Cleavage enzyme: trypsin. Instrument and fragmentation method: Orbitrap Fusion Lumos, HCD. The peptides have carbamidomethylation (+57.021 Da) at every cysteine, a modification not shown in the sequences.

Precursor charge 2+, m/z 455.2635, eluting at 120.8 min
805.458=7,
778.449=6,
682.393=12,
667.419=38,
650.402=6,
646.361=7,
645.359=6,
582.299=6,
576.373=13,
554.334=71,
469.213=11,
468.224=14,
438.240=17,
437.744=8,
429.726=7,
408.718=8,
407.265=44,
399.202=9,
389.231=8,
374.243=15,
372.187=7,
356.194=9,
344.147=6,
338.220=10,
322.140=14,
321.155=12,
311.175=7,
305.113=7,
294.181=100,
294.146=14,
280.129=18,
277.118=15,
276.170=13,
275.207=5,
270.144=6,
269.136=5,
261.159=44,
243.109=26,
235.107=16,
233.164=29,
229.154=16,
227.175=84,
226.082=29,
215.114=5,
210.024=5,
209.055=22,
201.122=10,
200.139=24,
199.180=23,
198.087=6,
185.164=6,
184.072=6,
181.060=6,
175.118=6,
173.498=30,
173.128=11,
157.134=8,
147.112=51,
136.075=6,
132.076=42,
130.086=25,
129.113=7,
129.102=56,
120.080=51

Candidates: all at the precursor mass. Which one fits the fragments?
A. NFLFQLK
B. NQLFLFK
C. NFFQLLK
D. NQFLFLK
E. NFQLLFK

Pick B, NQLFLFK.

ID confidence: 99%
Ion assignments:
* 147.11 = y1
* 294.18 = y2
* 407.27 = y3
* 554.33 = y4
* 667.42 = y5
* 243.11 = b2
* 356.19 = b3
* 129.10 = y1-H2O
* 130.09 = y1-NH3
* 276.17 = y2-H2O
* 778.45 = y6-NH3
* 226.08 = b2-NH3
* 215.11 = a2
* 374.24 = internal LFL
* 120.08 = imm F